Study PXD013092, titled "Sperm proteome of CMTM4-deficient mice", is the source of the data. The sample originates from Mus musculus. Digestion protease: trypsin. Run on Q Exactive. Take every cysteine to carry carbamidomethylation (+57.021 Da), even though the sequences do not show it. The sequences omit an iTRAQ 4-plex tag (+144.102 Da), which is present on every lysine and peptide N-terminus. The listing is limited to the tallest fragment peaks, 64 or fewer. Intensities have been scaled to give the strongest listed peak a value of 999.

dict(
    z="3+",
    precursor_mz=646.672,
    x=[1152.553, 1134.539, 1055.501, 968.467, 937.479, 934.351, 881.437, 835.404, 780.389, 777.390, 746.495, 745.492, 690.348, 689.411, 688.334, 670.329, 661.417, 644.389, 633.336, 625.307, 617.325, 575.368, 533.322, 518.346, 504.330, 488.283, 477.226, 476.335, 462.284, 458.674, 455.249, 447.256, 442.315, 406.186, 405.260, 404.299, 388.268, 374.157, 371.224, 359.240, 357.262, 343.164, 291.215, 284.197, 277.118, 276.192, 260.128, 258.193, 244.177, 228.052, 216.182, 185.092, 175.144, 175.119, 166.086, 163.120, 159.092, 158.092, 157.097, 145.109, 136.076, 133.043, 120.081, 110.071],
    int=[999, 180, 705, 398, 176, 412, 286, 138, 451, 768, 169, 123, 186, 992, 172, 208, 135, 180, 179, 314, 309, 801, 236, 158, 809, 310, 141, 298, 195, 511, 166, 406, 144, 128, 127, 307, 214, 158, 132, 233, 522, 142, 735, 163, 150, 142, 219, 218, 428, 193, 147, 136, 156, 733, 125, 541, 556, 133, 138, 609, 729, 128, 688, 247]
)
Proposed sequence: VLFANPPSSTYEEALR [high]
Monoisotopic mass: 1937.0016 Da
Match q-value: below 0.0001
Precursor neutral mass: 1936.994 Da
Assigned peaks:
120.081  F immonium
136.076  Y immonium
145.109  cleaved tag
157.097  int. PS-CO
158.092  y1-NH3
175.119  y1
185.092  int. PS
216.182  a1
244.177  b1
357.262  b2
359.240  y3
476.335  a3
488.283  y4
504.330  b3
575.368  b4
617.325  y5
625.307  y11^2+
661.417  a5
689.411  b5
780.389  y6
881.437  y7
968.467  y8
1055.501  y9
1134.539  y10-H2O
1152.553  y10